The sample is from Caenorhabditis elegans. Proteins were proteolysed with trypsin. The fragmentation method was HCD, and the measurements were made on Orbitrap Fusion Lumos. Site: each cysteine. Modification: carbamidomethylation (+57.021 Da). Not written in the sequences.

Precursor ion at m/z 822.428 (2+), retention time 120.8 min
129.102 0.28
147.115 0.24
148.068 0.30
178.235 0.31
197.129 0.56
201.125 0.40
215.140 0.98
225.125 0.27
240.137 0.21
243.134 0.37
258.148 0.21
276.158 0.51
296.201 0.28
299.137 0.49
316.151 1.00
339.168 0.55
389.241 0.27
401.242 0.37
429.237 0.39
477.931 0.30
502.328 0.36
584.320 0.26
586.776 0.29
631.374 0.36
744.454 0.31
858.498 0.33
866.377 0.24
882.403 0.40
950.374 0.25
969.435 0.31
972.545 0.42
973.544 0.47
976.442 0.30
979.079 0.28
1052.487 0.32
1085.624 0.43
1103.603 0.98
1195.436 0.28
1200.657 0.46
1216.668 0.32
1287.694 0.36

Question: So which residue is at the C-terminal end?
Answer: Lysine, K.

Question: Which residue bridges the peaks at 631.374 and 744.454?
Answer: It works out to 113.080, which fits leucine or isoleucine (L/I) (residue mass 113.084).

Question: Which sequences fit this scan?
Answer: ELNSDLNNLELLEK (firm)

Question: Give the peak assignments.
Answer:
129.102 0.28 y1-H2O
147.115 0.24 y1
148.068 0.30 none
178.235 0.31 none
197.129 0.56 none
201.125 0.40 none
215.140 0.98 a2
225.125 0.27 b2-H2O
240.137 0.21 none
243.134 0.37 b2
258.148 0.21 y2-H2O
276.158 0.51 y2
296.201 0.28 none
299.137 0.49 none
316.151 1.00 internal SDL
339.168 0.55 b3-H2O
389.241 0.27 y3
401.242 0.37 none
429.237 0.39 none
477.931 0.30 none
502.328 0.36 y4
584.320 0.26 none
586.776 0.29 none
631.374 0.36 y5
744.454 0.31 y6
858.498 0.33 y7
866.377 0.24 none
882.403 0.40 b8-H2O
950.374 0.25 none
969.435 0.31 none
972.545 0.42 y8
973.544 0.47 y8 M+1
976.442 0.30 none
979.079 0.28 none
1052.487 0.32 none
1085.624 0.43 y9
1103.603 0.98 none
1195.436 0.28 none
1200.657 0.46 y10
1216.668 0.32 none
1287.694 0.36 y11

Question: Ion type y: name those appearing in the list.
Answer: y1, y2, y3, y4, y5, y6, y7, y8, y9, y10 and y11.

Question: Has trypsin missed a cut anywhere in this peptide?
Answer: No.

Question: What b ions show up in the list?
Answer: b2.